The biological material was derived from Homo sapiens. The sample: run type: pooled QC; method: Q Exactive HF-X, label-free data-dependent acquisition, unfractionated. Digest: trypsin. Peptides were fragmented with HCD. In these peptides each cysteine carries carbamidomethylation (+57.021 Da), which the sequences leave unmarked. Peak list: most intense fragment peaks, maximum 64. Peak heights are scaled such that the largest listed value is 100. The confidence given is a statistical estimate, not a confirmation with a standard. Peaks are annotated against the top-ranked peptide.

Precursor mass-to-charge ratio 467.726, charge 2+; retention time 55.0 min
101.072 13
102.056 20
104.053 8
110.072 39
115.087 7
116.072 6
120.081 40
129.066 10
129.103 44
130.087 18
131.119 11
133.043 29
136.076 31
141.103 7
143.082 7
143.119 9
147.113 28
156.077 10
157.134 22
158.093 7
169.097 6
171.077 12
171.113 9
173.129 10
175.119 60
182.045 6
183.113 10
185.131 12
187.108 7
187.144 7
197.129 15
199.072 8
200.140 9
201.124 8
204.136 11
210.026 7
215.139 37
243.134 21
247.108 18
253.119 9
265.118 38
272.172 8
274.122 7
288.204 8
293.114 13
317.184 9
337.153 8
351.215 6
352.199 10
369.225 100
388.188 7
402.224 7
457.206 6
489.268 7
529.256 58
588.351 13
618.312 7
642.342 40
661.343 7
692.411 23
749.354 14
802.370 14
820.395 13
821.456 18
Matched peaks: 175.119 y1 +R, 272.172 y2 +P, 369.225 y3 +P, 529.256 y4 +C, 642.342 y5 +L, 293.114 b2 +EY, 158.093 y1-NH3, 351.215 y3-H2O, 352.199 y3-NH3, 388.188 b3-H2O, 102.056 a1, 265.118 a2, 133.043 C(cam) immonium, 136.076 Y immonium
Proposed peptides:
#1 EYLCPPR - 99%
PTMs: only the fixed ones; Elemental formula: C41H63N11O12S; Cleavages seen: 5 of 6; From protein: Xin actin-binding repeat-containing protein 1 (XIRP1, Q702N8); Protein positions: 1652-1658; Protein's organism: Homo sapiens; Precursor neutral mass: 933.437 Da; Residues the ladder does not order: E1-Y2